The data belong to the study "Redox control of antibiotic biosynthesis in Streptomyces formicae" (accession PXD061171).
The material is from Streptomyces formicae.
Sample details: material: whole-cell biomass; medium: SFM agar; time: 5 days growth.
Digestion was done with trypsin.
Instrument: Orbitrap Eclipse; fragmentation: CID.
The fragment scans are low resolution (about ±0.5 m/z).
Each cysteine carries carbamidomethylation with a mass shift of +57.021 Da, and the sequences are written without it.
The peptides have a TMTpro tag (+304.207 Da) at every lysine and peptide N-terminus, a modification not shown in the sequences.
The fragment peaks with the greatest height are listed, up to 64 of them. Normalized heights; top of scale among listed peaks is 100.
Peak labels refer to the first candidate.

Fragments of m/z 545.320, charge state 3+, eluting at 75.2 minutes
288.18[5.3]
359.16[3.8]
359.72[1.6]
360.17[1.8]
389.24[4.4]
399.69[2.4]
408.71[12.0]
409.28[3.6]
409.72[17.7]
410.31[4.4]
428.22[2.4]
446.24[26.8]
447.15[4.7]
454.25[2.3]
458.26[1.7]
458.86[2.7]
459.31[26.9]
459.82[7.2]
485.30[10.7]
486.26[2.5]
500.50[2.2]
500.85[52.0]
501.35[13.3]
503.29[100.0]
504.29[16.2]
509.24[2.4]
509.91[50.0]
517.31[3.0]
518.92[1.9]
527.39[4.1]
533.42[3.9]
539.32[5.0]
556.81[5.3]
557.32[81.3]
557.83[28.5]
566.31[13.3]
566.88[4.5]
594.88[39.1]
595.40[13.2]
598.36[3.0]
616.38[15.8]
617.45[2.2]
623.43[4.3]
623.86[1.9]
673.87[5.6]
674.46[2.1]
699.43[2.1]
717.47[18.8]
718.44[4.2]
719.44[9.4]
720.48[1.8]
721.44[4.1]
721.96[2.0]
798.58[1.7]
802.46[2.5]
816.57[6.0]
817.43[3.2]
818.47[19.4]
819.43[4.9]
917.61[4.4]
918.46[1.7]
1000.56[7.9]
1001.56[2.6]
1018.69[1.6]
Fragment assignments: y2 +IR (288.18) | y3 +T (389.24) | y4 +G (446.24) | y5 +G (503.29) | y6 +L (616.38) | y7 +T (717.47) | y7^2 (359.16) | y8 +V (816.57) | y8^2 (408.71) | b2 +VE (533.42) | b4 +EG (719.44) | b5 +V (818.47) | b5^2 (409.72) | b6 +V (917.61) | b6^2 (459.31) | b7^2 +T (509.91) | b8^2 +L (566.31) | b9^2 +G (594.88) | b10^2 +G (623.43) | b11^2 +T (673.87) | y4-H2O (428.22) | y5-H2O (485.30) | y6-H2O (598.36) | y7-H2O (699.43) | b7-H2O (1000.56) | b7-H2O^2 (500.85) | b8-H2O^2 (557.32) | b12-H2O^2 (721.44) | y4 iso1 (447.15) | y5 iso1 (504.29) | y6 iso1 (617.45) | y7 iso1 (718.44) | b4 iso1 (720.48) | y8 iso1 (817.43) | b5 iso1 (819.43) | b6 iso1 (918.46) | b7-H2O iso1 (1001.56)
Potential peptides:
1) VEEGVVTLGGTIR	very high
Modified residues: only the fixed ones
Elemental formula: C65[13C]7H125N17[15N]2O23
Monoisotopic mass: 1632.9371 Da
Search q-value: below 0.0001
Protein match: Inosine-5'-monophosphate dehydrogenase (KY5_7548, A0A291QM24)
Position in protein: 172-184
Organism: Streptomyces formicae
Precursor neutral mass: 1632.938 Da